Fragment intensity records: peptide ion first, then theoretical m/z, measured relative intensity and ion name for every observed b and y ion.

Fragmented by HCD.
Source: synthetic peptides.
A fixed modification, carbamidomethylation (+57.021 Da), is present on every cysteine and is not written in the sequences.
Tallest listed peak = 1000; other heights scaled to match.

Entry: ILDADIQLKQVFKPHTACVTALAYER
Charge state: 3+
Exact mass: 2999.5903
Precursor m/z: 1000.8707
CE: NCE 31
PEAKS
	(175.1190,352) (y1)
	(227.1754,324) (b2)
	(342.2024,350) (b3)
	(413.2395,94) (b4)
	(528.2664,577) (b5)
	(538.2620,108) (y4)
	(641.3505,136) (b6)
	(696.3405,210) (y12++)
	(722.3832,75) (y6)
	(744.8668,1000) (y13++)
	(769.4091,298) (b7)
	(808.9143,351) (y14++)
	(823.4308,278) (y7)
	(873.9987,157) (b15++)
	(882.4485,336) (y15++)
	(922.4993,240) (y8)
	(931.9827,170) (y16++)
	(996.0120,305) (y17++)
	(1060.0594,570) (y18++)
	(1082.5299,302) (y9)
	(1116.6016,480) (y19++)
	(1138.6466,180) (b10)
	(1140.1145,101) (b20++)
	(1153.5670,453) (y10)
	(1180.6309,504) (y20++)
	(1237.1729,166) (y21++)
	(1237.7151,301) (b11)
	(1254.6147,505) (y11)
	(1294.6863,162) (y22++)
	(1330.2048,84) (y23++)
	(1384.7834,163) (b12)
	(1387.7184,384) (y24++)
	(1391.6736,152) (y12)
	(1488.7263,789) (y13)
	(1512.8784,160) (b13)
	(1616.8213,98) (y14)

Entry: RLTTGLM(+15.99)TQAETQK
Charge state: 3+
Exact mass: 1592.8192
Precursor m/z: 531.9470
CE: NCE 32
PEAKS
	(147.1128,91) (y1)
	(270.1924,14) (b2)
	(275.1714,60) (y2)
	(321.7003,46) (b6++)
	(371.2401,38) (b3)
	(376.2191,168) (y3)
	(395.2180,86) (b7++)
	(403.2061,11) (y7++)
	(445.7419,49) (b8++)
	(472.2878,38) (b4)
	(476.7238,13) (y8++)
	(505.2617,148) (y4)
	(529.3093,616) (b5)
	(545.2897,13) (b10++)
	(576.2988,479) (y5)
	(642.3933,1000) (b6)
	(704.3574,160) (y6)
	(789.4287,179) (b7)
	(805.4050,417) (y7)
	(890.4764,39) (b8)
	(952.4404,35) (y8)

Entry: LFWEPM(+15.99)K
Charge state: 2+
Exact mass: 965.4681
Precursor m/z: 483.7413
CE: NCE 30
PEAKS
	(147.1128,22) (y1)
	(261.1598,206) (b2)
	(294.1482,34) (y2)
	(353.6651,38) (y5++)
	(391.2010,1000) (y3)
	(427.1993,61) (y6++)
	(447.2391,15) (b3)
	(520.2436,118) (y4)
	(576.2817,14) (b4)
	(706.3229,677) (y5)
	(853.3913,186) (y6)